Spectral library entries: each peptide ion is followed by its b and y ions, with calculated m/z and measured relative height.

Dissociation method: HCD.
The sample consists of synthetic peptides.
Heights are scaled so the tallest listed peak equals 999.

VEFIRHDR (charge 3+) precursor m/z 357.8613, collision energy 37
348.699;999 [y_5(2+)]
175.119;659 [y_1]
422.233;380 [y_6(2+)]
486.754;290 [y_7(2+)]
427.205;260 [y_3]
290.146;130 [y_2]
292.157;110 [y_4(2+)]
214.106;100 [y_3(2+)]
323.190;60 [b_5(2+)]
229.118;40 [b_2]

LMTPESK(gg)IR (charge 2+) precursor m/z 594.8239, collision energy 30
843.468;999 [y_6]
422.238;709 [y_6(2+)]
944.516;420 [y_7]
472.762;400 [y_7(2+)]
245.132;350 [b_2]
617.373;180 [y_4]
746.416;140 [y_5]
346.180;120 [b_3]
175.119;80 [y_1]
288.203;50 [y_2]
1075.556;40 [y_8]

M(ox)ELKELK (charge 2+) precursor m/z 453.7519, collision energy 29
147.113;999 [y_1]
630.419;709 [y_5]
260.197;549 [y_2]
647.307;420 [b_5]
517.334;390 [y_4]
277.085;340 [b_2]
390.169;340 [b_3]
389.239;310 [y_3]
759.461;210 [y_6]
760.391;200 [b_6]
315.713;110 [y_5(2+)]
518.264;50 [b_4]

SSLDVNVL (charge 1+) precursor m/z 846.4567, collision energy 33
403.182;999 [b_4]
502.251;300 [b_5]
715.362;280 [b_7]
616.294;250 [b_6]
175.071;240 [b_2]
288.155;100 [b_3]
231.170;40 [y_2]
345.213;30 [y_3]

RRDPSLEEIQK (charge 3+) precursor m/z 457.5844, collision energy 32
492.249;999 [b_8(2+)]
214.622;539 [b_3(2+)]
548.791;280 [b_9(2+)]
612.820;180 [b_10(2+)]
427.728;150 [b_7(2+)]
147.113;120 [y_1]
428.236;120 [b_3]
943.509;70 [y_8]
275.171;30 [y_2]
157.108;20 [b_2(2+)]
363.206;20 [b_6(2+)]
388.255;20 [y_3]
517.298;20 [y_4]
646.341;20 [y_5]
983.490;20 [b_8]
313.210;10 [b_2]

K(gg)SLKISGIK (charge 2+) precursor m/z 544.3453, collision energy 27
941.578;999 [b_8]
147.113;919 [y_1]
845.545;529 [y_8]
758.513;509 [y_7]
828.494;380 [b_7]
404.250;330 [y_4]
517.334;310 [y_5]
645.429;260 [y_6]
443.261;220 [b_3]
684.440;210 [b_5]
330.177;180 [b_2]
317.218;150 [y_3]
771.472;150 [b_6]
260.197;130 [y_2]
571.356;130 [b_4]
471.293;90 [b_8(2+)]
414.751;50 [b_7(2+)]

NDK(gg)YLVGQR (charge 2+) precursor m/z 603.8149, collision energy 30
735.415;999 [y_6]
360.199;949 [y_3]
459.267;639 [y_4]
572.352;559 [y_5]
546.793;370 [y_8(2+)]
472.215;340 [b_3]
175.119;240 [y_1]
489.280;200 [y_7(2+)]
635.278;190 [b_4]
748.362;170 [b_5]
847.431;170 [b_6]
977.553;130 [y_7]
230.077;100 [b_2]

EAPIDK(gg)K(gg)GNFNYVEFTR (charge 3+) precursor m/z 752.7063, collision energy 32
651.346;999 [y_5]
814.409;839 [y_6]
552.278;749 [y_4]
928.452;579 [y_7]
1246.585;460 [y_10]
423.235;370 [y_3]
326.177;300 [y_5(2+)]
1075.521;240 [y_8]
175.119;220 [y_1]
1028.516;180 [y_15(2+)]
201.087;150 [b_2]
923.448;140 [y_13(2+)]
276.167;130 [y_2]
1189.564;120 [y_9]
865.934;80 [y_12(2+)]
298.140;70 [b_3]
1488.723;70 [y_11]
623.796;40 [y_10(2+)]

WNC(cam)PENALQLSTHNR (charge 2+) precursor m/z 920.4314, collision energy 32
1379.703;999 [y_12]
968.527;380 [y_8]
614.300;370 [y_5]
855.443;340 [y_7]
770.370;300 [y_13(2+)]
301.130;280 [b_2]
727.385;270 [y_6]
1153.607;230 [y_10]
1039.564;220 [y_9]
461.160;210 [b_3]
690.355;190 [y_12(2+)]
426.221;120 [y_3]
527.268;120 [y_4]
289.162;100 [y_2]
1539.733;100 [y_13]
175.119;90 [y_1]
1282.650;90 [y_11]
641.829;30 [y_11(2+)]

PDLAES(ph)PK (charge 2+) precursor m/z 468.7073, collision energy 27
213.087;999 [b_2]
839.355;969 [y_7]
724.328;809 [y_6]
244.166;480 [y_2]
611.244;450 [y_5]
326.171;230 [b_3]
147.113;150 [y_1]
397.208;90 [b_4]
411.164;90 [y_3]
540.207;50 [y_4]

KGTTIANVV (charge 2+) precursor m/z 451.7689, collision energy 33
686.383;999 [b_7]
118.086;529 [y_1]
501.303;480 [b_5]
572.340;450 [b_6]
785.452;190 [b_8]
217.155;150 [y_2]
388.219;110 [b_4]
186.124;90 [b_2]
287.171;50 [b_3]
286.674;40 [b_6(2+)]
251.155;10 [b_5(2+)]
393.229;10 [b_8(2+)]

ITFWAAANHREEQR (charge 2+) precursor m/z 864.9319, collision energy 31
303.178;999 [y_2]
1426.686;619 [b_12]
175.119;390 [y_1]
432.220;250 [y_3]
757.866;220 [y_12(2+)]
1554.745;210 [b_13]
684.332;190 [y_11(2+)]
808.390;180 [y_13(2+)]
1297.644;160 [b_11]
561.263;140 [y_4]
854.423;110 [y_6]
1110.540;110 [y_9]
591.292;100 [y_10(2+)]
1181.577;100 [y_10]
215.139;90 [b_2]
555.774;90 [y_9(2+)]
1168.601;80 [b_10]
362.207;70 [b_3]
968.466;60 [y_7]
548.287;50 [b_4]
690.361;50 [b_6]
713.847;50 [b_12(2+)]
717.364;50 [y_5]
619.324;40 [b_5]
761.398;40 [b_7]
1367.656;40 [y_11]

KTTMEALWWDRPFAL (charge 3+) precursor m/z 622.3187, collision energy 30
904.468;999 [y_7]
775.402;789 [b_7]
718.388;699 [y_6]
662.318;529 [b_6]
132.102;430 [y_1]
1090.547;290 [y_8]
961.481;200 [b_8]
867.427;190 [b_14(2+)]
603.361;170 [y_5]
831.909;170 [b_13(2+)]
203.139;160 [y_2]
709.848;150 [b_11(2+)]
591.281;120 [b_5]
447.260;100 [y_4]
545.777;70 [y_8(2+)]
758.374;70 [b_12(2+)]
462.238;40 [b_4]
481.244;40 [b_8(2+)]
230.150;30 [b_2]
452.737;20 [y_7(2+)]

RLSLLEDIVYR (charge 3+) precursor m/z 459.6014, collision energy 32
470.309;999 [b_4]
437.251;929 [y_3]
583.393;689 [b_5]
827.462;609 [b_7]
665.362;589 [y_5]
338.182;430 [y_2]
550.335;380 [y_4]
794.404;360 [y_6]
175.119;330 [y_1]
712.435;160 [b_6]
357.224;110 [b_3]